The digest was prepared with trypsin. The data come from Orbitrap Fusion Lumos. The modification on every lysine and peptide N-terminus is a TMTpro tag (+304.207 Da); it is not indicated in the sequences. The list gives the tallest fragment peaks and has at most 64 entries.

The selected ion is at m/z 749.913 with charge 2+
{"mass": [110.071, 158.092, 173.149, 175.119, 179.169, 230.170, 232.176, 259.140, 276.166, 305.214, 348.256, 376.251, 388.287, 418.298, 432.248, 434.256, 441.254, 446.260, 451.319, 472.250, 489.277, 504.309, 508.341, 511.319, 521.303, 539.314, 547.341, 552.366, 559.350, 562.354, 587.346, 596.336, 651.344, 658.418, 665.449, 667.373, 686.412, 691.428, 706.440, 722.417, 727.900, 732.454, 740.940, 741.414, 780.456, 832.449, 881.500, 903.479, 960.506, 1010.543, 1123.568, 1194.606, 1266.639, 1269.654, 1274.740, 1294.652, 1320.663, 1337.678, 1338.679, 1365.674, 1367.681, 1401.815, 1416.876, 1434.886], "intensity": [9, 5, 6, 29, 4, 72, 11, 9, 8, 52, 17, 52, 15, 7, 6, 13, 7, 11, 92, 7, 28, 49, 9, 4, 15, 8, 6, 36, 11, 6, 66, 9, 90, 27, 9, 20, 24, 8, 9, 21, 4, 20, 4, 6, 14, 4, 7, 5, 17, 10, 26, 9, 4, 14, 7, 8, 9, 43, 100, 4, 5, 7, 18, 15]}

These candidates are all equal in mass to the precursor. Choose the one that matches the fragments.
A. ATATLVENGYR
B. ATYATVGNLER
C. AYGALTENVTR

Best fit: C

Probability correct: 99%
Fragment annotation:
158.092 y1-17
175.119 y1
259.140 y2-17
276.166 y2
305.214 cleaved tag
348.256 a1
376.251 b1
472.250 y4-17
489.277 y4
511.319 a2
521.303 b2-18
539.314 b2
596.336 b3
667.373 b4
780.456 b5
832.449 y7
881.500 b6
903.479 y8
960.506 y9
1010.543 b7
1123.568 y10